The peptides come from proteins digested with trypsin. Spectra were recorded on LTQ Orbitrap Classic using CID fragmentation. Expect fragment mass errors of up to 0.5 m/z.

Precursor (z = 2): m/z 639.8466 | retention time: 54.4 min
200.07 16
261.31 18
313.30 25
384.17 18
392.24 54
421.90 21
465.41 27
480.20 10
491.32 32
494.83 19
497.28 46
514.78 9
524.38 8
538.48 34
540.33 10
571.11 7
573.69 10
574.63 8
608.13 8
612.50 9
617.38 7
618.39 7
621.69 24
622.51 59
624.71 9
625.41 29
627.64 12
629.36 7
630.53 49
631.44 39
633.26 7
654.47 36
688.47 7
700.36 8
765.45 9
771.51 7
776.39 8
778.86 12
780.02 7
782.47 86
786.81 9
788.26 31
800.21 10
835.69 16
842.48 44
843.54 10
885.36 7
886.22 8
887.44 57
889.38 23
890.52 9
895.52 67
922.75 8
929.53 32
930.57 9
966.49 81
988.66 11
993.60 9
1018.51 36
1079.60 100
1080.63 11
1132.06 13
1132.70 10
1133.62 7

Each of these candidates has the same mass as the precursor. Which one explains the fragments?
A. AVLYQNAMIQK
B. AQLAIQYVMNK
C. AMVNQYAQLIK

(B)
Looking at matched b and y ions, we get 1 for A, 18 for B and 2 for C.

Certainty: near certain
Marked peaks: b2 200.07, y2 261.31, b3 313.30, b4 384.17, y3 392.24, b5-17 480.20, y4 491.32, b5 497.28, y9(2+) 540.33, b6 625.41, p-18(2+) 630.53, y5 654.47, y6-17 765.45, b7-17 771.51, y6 782.47, b7 788.26, b8 887.44, y7 895.52, y8 966.49, b9 1018.51, y9 1079.60, y9+i 1080.63, b10 1132.70, b10+i 1133.62